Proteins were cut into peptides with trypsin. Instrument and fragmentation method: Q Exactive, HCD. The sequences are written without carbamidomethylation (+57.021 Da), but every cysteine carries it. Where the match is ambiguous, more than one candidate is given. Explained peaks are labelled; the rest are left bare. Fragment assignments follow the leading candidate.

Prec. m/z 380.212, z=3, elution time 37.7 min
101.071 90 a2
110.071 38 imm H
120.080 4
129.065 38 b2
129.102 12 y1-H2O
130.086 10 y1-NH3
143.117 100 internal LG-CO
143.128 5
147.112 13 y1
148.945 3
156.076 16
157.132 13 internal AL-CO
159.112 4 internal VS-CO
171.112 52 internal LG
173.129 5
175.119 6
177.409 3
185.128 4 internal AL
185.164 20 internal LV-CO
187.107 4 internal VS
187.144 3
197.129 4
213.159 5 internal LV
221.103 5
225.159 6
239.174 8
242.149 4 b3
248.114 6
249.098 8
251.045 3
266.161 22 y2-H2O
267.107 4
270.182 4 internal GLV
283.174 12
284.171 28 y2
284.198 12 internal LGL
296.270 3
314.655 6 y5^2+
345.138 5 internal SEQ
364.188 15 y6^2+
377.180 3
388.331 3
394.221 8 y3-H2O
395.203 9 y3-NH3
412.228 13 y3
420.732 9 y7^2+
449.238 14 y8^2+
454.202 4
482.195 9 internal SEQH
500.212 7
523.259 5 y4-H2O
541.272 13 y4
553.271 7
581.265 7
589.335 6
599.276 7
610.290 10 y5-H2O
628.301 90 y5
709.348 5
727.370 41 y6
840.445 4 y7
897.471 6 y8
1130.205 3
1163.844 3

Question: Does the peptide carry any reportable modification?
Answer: Modifications to report: none.

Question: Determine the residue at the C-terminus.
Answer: Lysine [K].

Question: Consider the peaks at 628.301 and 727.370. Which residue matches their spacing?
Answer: The gap equals 99.069 and corresponds to valine (V), which has a residue mass of 99.068.

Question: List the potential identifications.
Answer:
#1 GALGLVSEQHK	0.99

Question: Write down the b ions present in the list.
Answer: b2 and b3.

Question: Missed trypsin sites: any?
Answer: It has none.